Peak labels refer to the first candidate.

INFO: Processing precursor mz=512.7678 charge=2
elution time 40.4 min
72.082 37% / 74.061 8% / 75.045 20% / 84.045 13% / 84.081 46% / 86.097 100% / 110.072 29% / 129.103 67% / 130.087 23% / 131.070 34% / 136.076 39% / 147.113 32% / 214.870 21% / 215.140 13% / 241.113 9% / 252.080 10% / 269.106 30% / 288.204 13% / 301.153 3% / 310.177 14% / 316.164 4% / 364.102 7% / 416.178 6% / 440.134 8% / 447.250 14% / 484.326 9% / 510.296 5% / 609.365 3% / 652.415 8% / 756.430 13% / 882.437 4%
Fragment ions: 147.113 -> y1 +K, 310.177 -> y2 +Y, 510.296 -> y4 +SI, 609.365 -> y5 +V, 756.430 -> y6 +F, 447.250 -> y7^2+ +H, 269.106 -> b2 +MH, 416.178 -> b3 +F, 129.103 -> y1-18, 130.087 -> y1-17, 241.113 -> a2, 72.082 -> immonium V, 84.081 -> immonium K-17, 86.097 -> immonium L/I, 110.072 -> immonium H, 136.076 -> immonium Y
Best hit: MHFVSIYK
Confidence in the match: 99%
Elemental formula: C49H73N11O11S
Share of listed intensity explained: 73%
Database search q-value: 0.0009
Protein: Tudor staphylococcal nuclease (PF3D7_1136300, Q8II01)
Residues: 497-504
Order taken from the database: S5-I6

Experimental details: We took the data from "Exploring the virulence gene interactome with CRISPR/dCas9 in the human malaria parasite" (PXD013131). Species: Plasmodium falciparum 3D7. Sample details: strain: 3D7. Proteins were proteolysed with trypsin. The instrument was Q Exactive HF-X, and the fragmentation method was HCD.